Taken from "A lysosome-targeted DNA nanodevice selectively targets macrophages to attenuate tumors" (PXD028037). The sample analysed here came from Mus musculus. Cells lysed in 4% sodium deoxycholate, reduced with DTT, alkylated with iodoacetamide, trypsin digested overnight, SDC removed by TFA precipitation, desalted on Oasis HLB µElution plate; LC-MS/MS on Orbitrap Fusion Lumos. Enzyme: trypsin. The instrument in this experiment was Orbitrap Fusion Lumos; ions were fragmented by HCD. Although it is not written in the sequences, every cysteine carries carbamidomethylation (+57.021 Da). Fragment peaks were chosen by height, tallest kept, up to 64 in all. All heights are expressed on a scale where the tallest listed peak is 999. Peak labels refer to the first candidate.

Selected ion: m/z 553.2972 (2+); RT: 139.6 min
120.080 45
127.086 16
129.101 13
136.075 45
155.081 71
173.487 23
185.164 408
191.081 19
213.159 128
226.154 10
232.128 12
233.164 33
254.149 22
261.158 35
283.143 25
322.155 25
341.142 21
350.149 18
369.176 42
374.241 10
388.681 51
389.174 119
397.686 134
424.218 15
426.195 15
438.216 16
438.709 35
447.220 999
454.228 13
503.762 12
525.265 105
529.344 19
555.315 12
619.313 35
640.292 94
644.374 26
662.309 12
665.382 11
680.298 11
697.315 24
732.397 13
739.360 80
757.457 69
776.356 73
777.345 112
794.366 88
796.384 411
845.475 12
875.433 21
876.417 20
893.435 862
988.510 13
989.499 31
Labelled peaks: no assignments
Hits: none found